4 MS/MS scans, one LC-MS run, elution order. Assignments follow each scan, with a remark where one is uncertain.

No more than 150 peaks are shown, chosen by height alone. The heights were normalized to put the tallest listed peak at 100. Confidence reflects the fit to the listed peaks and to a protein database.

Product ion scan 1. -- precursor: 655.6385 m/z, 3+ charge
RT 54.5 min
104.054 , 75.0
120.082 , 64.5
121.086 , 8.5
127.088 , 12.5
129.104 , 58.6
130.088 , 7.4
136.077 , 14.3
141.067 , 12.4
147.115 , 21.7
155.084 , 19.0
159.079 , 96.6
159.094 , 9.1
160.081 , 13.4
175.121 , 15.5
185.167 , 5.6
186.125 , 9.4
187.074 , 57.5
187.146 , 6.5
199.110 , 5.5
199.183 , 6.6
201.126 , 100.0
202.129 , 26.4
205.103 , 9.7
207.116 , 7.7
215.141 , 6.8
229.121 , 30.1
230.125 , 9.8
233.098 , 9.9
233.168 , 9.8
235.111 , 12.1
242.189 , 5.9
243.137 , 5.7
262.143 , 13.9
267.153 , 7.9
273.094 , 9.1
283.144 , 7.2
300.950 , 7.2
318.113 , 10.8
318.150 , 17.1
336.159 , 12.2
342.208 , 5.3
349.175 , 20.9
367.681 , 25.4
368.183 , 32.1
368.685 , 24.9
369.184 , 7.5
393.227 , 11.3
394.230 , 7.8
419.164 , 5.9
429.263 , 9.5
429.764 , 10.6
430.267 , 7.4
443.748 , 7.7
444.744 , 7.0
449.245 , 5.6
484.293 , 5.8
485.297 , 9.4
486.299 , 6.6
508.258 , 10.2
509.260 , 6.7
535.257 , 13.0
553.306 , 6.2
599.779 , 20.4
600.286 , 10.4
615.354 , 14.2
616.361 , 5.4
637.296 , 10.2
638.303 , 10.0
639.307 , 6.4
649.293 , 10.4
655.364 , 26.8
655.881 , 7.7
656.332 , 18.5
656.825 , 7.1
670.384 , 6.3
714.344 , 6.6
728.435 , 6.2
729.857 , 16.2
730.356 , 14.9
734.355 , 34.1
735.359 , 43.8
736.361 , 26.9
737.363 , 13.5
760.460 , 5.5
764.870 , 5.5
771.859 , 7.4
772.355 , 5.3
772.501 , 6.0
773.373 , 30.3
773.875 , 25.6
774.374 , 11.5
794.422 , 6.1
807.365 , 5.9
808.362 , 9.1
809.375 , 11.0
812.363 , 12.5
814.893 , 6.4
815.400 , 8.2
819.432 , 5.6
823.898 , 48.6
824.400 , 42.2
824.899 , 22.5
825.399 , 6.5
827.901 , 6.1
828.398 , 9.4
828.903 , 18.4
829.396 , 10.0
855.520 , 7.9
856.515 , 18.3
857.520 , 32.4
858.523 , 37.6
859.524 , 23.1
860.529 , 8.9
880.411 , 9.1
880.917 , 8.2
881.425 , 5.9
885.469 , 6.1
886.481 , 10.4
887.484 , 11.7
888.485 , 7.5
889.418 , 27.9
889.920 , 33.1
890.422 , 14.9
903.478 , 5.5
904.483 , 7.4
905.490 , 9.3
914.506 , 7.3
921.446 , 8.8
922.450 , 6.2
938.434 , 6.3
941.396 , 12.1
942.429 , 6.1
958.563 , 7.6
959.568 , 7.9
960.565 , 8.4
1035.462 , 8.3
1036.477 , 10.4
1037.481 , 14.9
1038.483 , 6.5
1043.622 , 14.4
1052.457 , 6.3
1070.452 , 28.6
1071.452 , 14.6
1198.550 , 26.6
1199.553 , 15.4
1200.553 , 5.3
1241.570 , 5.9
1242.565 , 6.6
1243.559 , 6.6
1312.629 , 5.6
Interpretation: DAMTSFIKEEYNWSDK selected as M+1
Certainty: secure
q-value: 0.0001
Peak identities: 104.054 imm M | 120.082 imm F | 121.086 imm F iso1 | 129.104 y1-H2O | 130.088 y1-NH3 | 136.077 imm Y | 147.115 y1 | 159.079 a2 | 159.094 imm W | 160.081 a2 iso1 | 187.074 b2 | 205.103 internal MT-CO | 207.116 internal SF-CO | 233.098 internal MT | 235.111 internal SF | 242.189 internal IK | 262.143 y2 | 318.113 b3 | 318.150 internal TSF-H2O | 336.159 internal TSF | 349.175 y3 | 419.164 b4 | 449.245 internal TSFI | 535.257 y4 | 599.779 y9^2 | 600.286 y9^2 iso1 | 729.857 y11^2 | 730.356 y11^2 iso1 | 773.373 y12^2 | 773.875 y12^2 iso1 | 774.374 y12^2 iso2 | 808.362 b13^2 | 812.363 y6 | 814.893 y13-H2O^2 | 815.400 y13-H2O^2 iso1 | 823.898 y13^2 | 824.400 y13^2 iso1 | 824.899 y13^2 iso2 | 825.399 y13^2 iso3 | 880.411 y14-H2O^2 | 880.917 y14-H2O^2 iso1 | 881.425 y14-H2O^2 iso2 | 889.418 y14^2 | 889.920 y14^2 iso1 | 890.422 y14^2 iso2 | 1070.452 y8 | 1071.452 y8 iso1 | 1198.550 y9 | 1199.553 y9 iso1 | 1200.553 y9 iso2

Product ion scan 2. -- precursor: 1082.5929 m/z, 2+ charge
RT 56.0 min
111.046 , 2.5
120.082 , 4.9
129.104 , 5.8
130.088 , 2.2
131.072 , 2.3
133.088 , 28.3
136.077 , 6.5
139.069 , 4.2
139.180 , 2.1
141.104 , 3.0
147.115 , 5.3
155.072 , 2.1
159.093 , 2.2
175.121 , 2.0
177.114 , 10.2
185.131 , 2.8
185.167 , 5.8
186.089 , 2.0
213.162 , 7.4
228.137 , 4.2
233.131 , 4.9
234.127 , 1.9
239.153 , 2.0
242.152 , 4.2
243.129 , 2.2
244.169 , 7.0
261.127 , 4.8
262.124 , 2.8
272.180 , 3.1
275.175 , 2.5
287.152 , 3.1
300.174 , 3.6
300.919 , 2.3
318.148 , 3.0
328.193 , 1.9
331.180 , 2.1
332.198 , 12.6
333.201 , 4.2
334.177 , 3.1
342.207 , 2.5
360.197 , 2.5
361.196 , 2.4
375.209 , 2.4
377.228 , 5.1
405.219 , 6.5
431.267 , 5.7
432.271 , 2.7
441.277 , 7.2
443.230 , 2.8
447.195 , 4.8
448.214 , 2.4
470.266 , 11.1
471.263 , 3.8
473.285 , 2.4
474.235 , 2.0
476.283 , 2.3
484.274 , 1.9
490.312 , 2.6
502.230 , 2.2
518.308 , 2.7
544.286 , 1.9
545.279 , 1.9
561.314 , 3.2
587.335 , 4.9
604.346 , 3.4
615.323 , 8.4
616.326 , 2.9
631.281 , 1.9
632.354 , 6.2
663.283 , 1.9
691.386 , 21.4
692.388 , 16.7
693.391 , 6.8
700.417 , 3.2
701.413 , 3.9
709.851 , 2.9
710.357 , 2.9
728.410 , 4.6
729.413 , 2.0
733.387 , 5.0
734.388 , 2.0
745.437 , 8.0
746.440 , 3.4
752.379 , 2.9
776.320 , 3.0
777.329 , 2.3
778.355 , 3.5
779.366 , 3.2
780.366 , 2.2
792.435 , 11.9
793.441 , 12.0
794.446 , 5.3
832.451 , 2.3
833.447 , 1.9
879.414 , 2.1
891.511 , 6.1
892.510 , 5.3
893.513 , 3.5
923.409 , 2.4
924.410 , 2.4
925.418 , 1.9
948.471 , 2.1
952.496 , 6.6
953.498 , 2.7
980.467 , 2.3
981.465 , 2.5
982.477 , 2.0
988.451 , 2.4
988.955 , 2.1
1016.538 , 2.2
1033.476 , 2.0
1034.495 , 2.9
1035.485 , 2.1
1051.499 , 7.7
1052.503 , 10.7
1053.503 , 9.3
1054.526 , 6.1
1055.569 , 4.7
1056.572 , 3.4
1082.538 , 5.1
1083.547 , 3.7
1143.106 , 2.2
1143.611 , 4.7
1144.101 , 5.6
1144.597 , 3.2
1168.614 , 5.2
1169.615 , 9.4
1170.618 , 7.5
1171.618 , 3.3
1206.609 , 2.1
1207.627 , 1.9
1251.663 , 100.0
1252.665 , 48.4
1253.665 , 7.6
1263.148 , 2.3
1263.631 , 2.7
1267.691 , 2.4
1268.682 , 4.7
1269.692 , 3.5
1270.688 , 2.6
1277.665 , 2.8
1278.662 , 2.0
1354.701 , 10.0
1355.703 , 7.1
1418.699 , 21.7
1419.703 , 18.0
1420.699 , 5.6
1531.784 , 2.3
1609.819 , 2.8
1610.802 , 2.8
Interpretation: IVLDIGSSTGGFTDVALQNGAK selected as M+1
Certainty: favoured
Peak identities: 120.082 imm F | 129.104 y1-H2O | 130.088 y1-NH3 | 147.115 y1 | 185.167 a2 | 213.162 b2 | 275.175 y3 | 441.277 b4 | 1277.665 y13 | 1278.662 y13 iso1

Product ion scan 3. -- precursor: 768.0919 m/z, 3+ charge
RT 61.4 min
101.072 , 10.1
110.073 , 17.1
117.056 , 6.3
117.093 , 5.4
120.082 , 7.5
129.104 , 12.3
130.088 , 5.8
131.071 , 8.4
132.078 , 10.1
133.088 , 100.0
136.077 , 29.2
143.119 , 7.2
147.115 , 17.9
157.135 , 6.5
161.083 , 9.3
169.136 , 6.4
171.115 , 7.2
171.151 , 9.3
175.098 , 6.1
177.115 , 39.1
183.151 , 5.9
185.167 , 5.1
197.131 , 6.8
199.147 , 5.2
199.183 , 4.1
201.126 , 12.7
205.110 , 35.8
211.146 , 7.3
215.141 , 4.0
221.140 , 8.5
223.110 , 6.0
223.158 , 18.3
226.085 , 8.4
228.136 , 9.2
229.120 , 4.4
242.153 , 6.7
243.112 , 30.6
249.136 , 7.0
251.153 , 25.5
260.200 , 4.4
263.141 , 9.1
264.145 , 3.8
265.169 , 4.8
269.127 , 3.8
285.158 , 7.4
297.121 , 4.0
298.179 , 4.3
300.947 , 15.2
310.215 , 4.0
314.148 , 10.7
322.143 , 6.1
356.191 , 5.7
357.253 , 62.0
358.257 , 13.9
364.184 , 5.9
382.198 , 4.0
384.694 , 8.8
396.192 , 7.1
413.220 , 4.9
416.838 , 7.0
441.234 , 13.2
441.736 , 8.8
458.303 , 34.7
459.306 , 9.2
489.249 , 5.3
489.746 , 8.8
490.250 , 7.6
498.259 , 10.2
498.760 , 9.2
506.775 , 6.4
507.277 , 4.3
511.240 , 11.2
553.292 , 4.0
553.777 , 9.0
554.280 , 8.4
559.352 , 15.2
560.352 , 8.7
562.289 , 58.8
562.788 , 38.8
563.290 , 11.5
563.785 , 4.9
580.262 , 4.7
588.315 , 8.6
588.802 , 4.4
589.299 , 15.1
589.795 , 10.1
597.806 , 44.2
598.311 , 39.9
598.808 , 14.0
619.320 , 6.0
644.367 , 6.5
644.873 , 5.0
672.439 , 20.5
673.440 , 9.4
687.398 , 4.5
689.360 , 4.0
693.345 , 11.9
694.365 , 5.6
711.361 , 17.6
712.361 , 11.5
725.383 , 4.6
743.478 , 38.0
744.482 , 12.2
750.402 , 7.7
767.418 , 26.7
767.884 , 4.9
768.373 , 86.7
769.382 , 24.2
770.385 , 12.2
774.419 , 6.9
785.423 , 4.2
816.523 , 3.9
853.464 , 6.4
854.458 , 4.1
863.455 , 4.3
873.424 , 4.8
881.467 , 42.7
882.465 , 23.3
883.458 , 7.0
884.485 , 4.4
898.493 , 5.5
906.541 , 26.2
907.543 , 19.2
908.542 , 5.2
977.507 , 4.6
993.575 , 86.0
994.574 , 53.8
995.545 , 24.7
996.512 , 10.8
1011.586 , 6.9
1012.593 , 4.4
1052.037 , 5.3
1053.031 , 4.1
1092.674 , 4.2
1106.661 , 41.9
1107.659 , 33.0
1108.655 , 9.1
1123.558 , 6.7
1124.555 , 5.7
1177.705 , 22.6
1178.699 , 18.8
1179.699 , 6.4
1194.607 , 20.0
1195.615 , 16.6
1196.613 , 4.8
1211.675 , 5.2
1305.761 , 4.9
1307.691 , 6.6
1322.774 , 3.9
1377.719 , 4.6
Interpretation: HIMESLGLNQAISYALTTPLK selected as M+2
Certainty: secure
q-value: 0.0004
Peak identities: 101.072 imm Q | 110.073 imm H | 129.104 y1-H2O | 130.088 y1-NH3 | 136.077 imm Y | 143.119 internal LG-CO | 147.115 y1 | 171.115 internal LG | 183.151 internal PL-CO | 197.131 internal LT-H2O | 201.126 internal SL | 211.146 internal PL | 215.141 internal LT | 221.140 y4-NH3^2 | 223.158 a2 | 228.136 internal LN | 243.112 internal NQ | 251.153 b2 | 260.200 y2 | 285.158 internal GLN | 314.148 internal NQA | 322.143 internal SYA | 357.253 y3 | 358.257 y3 iso1 | 364.184 b3-H2O | 382.198 b3 | 384.694 b7^2 | 413.220 internal GLNQ | 441.234 b8^2 | 441.736 b8^2 iso1 | 458.303 y4 | 459.306 y4 iso1 | 489.249 b9-H2O^2 | 489.746 b9-NH3^2 | 490.250 b9-NH3^2 iso1 | 498.259 b9^2 | 498.760 b9^2 iso1 | 511.240 b4 | 553.777 b10-NH3^2 | 554.280 b10-NH3^2 iso1 | 559.352 y5 | 560.352 y5 iso1 | 562.289 b10^2 | 562.788 b10^2 iso1 | 563.290 b10^2 iso2 | 580.262 b5-H2O | 588.802 b11-H2O^2 | 589.299 b11-NH3^2 | 597.806 b11^2 | 598.311 b11^2 iso1 | 598.808 b11^2 iso2 | 672.439 y6 | 673.440 y6 iso1 | 689.360 b13-NH3^2 | 693.345 b6-H2O | 711.361 b6 | 712.361 b6 iso1 | 743.478 y7 | 744.482 y7 iso1 | 863.455 b8-H2O | 881.467 b8 | 882.465 b8 iso1 | 906.541 y8 | 907.543 y8 iso1 | 908.542 y8 iso2 | 977.507 b9-H2O | 993.575 y9 | 994.574 y9 iso1 | 1106.661 y10 | 1107.659 y10 iso1 | 1108.655 y10 iso2 | 1177.705 y11 | 1178.699 y11 iso1 | 1179.699 y11 iso2 | 1194.607 b11 | 1195.615 b11 iso1 | 1196.613 b11 iso2 | 1305.761 y12 | 1307.691 b12

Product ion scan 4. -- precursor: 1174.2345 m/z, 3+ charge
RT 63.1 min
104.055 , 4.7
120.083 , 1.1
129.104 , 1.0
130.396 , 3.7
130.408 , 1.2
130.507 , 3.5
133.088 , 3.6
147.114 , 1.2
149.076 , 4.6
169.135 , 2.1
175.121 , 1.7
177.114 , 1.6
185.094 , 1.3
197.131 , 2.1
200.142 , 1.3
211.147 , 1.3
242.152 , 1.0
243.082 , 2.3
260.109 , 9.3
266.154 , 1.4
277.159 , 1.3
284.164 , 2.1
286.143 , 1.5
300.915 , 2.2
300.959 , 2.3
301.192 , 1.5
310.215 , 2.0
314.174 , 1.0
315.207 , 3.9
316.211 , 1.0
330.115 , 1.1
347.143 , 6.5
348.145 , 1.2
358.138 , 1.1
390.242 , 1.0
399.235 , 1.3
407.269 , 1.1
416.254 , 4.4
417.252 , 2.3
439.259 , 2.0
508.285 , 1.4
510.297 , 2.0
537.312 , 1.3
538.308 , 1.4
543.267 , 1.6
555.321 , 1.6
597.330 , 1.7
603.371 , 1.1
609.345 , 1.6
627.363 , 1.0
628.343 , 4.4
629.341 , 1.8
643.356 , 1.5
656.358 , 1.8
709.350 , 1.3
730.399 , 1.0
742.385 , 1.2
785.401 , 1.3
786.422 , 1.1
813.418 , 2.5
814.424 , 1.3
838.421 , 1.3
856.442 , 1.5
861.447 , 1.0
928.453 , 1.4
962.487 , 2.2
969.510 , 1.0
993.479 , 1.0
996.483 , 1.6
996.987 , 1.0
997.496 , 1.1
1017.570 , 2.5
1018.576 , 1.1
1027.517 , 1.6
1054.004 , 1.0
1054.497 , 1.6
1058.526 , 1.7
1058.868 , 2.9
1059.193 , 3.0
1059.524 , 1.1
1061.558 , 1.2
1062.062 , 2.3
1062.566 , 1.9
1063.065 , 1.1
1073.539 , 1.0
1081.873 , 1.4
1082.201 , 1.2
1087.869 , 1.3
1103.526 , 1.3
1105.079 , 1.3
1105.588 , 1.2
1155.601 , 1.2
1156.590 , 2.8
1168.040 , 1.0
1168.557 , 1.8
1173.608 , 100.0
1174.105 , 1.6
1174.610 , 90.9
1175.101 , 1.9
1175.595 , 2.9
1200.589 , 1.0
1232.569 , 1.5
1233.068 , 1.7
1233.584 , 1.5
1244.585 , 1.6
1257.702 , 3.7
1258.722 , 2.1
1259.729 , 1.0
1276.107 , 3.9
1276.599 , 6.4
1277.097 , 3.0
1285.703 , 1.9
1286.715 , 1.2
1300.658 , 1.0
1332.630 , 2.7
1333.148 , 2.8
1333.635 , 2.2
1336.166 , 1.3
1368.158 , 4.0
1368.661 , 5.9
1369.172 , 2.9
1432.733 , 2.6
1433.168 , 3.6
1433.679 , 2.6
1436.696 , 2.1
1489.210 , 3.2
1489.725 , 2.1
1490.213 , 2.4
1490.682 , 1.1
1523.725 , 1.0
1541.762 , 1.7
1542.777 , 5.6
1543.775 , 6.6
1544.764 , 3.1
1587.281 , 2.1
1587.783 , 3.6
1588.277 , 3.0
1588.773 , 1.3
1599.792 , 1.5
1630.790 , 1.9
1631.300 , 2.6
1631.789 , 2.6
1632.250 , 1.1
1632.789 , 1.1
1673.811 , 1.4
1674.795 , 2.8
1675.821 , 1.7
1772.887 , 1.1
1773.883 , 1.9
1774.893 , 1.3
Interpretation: MQSPVLEALSEEVDNVDFVKM(ox)DVDANPDTPAK selected as M+1
Certainty: probable
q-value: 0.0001
Peak identities: 104.055 imm M | 120.083 imm F | 129.104 y1-H2O | 147.114 y1 | 200.142 y2-H2O | 243.082 b2-NH3 | 260.109 b2 | 266.154 internal SPV-H2O | 284.164 internal SPV | 286.143 internal VDA | 310.215 internal PVL | 314.174 internal LEA | 315.207 y3 | 316.211 y3 iso1 | 330.115 b3-NH3 | 347.143 b3 | 348.145 b3 iso1 | 399.235 y4-NH3 | 416.254 y4 | 439.259 internal PVLE | 510.297 internal PVLEA | 543.267 b5 | 628.343 y6 | 629.341 y6 iso1 | 656.358 b6 | 709.350 y13^2 | 742.385 y7 | 785.401 b7 | 813.418 y8 | 814.424 y8 iso1 | 838.421 b8-H2O | 856.442 b8 | 928.453 y9 | 969.510 b9 | 996.483 y18^2 | 996.987 y18^2 iso1 | 997.496 y18^2 iso2 | 1027.517 y10 | 1054.004 y19^2 | 1054.497 y19^2 iso1 | 1058.526 y29^3 | 1058.868 y29^3 iso1 | 1059.193 y29^3 iso2 | 1059.524 y29^3 iso3 | 1103.526 y20^2 | 1168.040 y21^2 | 1168.557 b11-NH3 | 1232.569 y22^2 | 1233.068 y22^2 iso1 | 1276.107 y23^2 | 1276.599 y23^2 iso1 | 1277.097 y23^2 iso2 | 1332.630 y24^2 | 1368.158 y25^2 | 1368.661 y25^2 iso1 | 1369.172 y25^2 iso2 | 1489.210 y27^2 | 1587.281 y29^2 | 1587.783 y29^2 iso1 | 1588.277 y29^2 iso2 | 1588.773 y29^2 iso3 | 1630.790 y30^2 | 1631.300 y30^2 iso1 | 1631.789 y30^2 iso2

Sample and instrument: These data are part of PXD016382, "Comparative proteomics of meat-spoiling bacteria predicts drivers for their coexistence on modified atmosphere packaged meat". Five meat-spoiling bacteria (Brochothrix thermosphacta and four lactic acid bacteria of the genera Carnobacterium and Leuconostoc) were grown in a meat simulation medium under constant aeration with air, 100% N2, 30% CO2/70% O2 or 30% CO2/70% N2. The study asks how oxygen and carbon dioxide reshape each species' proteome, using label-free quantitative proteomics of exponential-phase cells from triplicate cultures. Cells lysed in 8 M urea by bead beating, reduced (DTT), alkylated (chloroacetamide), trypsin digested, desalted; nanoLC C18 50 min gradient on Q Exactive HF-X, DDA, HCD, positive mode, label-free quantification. The sample: material: bacterial cells; medium: meat simulation medium; time: exponential growth phase. The proteins had been digested by trypsin. Precursors were fragmented using HCD; instrument: Q Exactive HF-X.